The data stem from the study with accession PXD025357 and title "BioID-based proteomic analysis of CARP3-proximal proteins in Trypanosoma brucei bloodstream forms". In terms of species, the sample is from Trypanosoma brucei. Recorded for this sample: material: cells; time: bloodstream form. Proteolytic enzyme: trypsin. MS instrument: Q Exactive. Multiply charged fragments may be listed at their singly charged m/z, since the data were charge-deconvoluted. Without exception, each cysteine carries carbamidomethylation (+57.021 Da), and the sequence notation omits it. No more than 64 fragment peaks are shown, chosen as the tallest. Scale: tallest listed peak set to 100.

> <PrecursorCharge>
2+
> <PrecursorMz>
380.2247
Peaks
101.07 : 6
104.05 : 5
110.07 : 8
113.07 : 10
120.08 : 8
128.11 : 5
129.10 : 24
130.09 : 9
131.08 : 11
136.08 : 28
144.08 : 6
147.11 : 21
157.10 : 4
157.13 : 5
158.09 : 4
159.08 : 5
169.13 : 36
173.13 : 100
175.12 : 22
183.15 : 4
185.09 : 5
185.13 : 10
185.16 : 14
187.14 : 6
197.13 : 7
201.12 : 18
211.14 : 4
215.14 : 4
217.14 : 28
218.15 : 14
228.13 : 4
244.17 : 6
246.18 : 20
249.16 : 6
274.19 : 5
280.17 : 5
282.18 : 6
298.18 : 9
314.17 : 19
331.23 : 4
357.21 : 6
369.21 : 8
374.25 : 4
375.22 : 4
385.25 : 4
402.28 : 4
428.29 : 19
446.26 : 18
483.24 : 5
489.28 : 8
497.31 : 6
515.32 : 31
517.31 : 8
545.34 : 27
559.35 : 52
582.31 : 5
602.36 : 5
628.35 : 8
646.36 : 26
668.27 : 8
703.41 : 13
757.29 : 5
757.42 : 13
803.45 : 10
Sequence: IMSPLAK (confidence 99%)
Chemical formula: C34H62N8O9S
Theoretical neutral mass: 758.4360 Da
Mass error: -1.6 ppm
Bond coverage: 6 of 6
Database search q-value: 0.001
Measured neutral mass: 758.435 Da
Order not shown by the fragments: none
What each peak is: {"M immonium": 104.05, "y1-H2O+": 129.10, "y1-NH3+": 130.09, "y1+": 147.11, "y2-NH3+": 201.12, "a2+": 217.14, "y2+": 218.15, "y5-H2O++": 249.16, "SPL-H2O internal": 280.17, "PLA internal": 282.18, "SPL internal": 298.18, "y3+": 331.23, "SPLA internal": 369.21, "y4+": 428.29, "y5-H2O+": 497.31, "y5+": 515.32, "y6-H2O+": 628.35, "y6+": 646.36}